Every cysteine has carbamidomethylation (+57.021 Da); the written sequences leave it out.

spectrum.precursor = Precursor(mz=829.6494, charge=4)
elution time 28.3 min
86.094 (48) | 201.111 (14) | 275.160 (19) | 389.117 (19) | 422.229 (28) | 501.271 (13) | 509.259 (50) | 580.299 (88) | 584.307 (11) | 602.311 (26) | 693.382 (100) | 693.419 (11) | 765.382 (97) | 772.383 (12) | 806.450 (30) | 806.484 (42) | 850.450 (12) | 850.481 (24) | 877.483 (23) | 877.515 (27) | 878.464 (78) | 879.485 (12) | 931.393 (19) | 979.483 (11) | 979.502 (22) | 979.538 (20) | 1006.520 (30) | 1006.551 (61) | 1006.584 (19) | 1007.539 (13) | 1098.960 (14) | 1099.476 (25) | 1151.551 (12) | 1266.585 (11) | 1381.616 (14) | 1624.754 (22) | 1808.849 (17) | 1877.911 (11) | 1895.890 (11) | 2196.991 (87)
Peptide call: RVSSATYITGDDDKDLASADDIEALIASFGAK
P(correct): 99%
Runners-up: none close
Chemical formula: C142H227N37O54; Calculated monoisotopic mass: 3314.6154 Da; Precursor error: -14.1 ppm; Bonds covered: 19 of 31; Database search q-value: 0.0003; Observed mass: 3314.568 Da
Peak identities:
86.094 (48) <imm L/I> | 201.111 (14) <?> | 275.160 (19) <?> | 389.117 (19) <?> | 422.229 (28) <y4+> | 501.271 (13) <b5+> | 509.259 (50) <y5+> | 580.299 (88) <y6+> | 584.307 (11) <b6-H2O+> | 602.311 (26) <b6+> | 693.382 (100) <y7+> | 693.419 (11) <?> | 765.382 (97) <b7+> | 772.383 (12) <?> | 806.450 (30) <?> | 806.484 (42) <y8+> | 850.450 (12) <?> | 850.481 (24) <?> | 877.483 (23) <?> | 877.515 (27) <y9+> | 878.464 (78) <b8+> | 879.485 (12) <?> | 931.393 (19) <?> | 979.483 (11) <?> | 979.502 (22) <?> | 979.538 (20) <b9+> | 1006.520 (30) <?> | 1006.551 (61) <y10+> | 1006.584 (19) <?> | 1007.539 (13) <?> | 1098.960 (14) <?> | 1099.476 (25) <?> | 1151.551 (12) <b11+> | 1266.585 (11) <b12+> | 1381.616 (14) <b13+> | 1624.754 (22) <b15+> | 1808.849 (17) <b17+> | 1877.911 (11) <b18-H2O+> | 1895.890 (11) <b18+> | 2196.991 (87) <b21+>

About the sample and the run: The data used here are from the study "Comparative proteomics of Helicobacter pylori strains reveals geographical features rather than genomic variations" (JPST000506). Sample conditions: organism: Helicobacter pylori. The proteins underwent trypsin digestion.